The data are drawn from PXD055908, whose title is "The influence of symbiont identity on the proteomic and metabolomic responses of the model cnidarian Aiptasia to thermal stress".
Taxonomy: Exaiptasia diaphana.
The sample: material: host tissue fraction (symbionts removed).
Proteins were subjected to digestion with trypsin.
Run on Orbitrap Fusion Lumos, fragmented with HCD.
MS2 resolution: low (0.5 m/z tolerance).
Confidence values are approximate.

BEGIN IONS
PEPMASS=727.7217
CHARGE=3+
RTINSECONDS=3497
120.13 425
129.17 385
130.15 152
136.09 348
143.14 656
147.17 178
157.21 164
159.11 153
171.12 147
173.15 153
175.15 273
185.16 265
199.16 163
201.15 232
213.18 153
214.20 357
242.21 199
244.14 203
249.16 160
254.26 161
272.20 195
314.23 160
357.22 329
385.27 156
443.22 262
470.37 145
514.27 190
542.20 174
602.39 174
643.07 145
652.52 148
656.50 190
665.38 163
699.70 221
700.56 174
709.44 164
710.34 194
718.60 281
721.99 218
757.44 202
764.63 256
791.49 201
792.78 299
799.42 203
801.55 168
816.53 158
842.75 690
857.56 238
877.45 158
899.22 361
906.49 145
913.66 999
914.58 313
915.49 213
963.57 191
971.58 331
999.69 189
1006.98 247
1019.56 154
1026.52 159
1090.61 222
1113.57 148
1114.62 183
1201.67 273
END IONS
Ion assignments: 157.21: a2 or y1-H2O, 175.15: y1, 185.16: b2, 244.14: a3, 254.26: b3-H2O, 272.20: b3, 385.27: b4, 470.37: a5, 643.07: y11(2+), 721.99: precursor-H2O(3+), 764.63: y14(2+), 791.49: y7, 842.75: y16(2+), 899.22: y17(2+), 906.49: y8, 1019.56: y9, 1090.61: y10
Assignment: IASLIGVEGGH[Carbamidomethyl]AIDSSLDTLR 0.70
Neutral mass: 2180.143 Da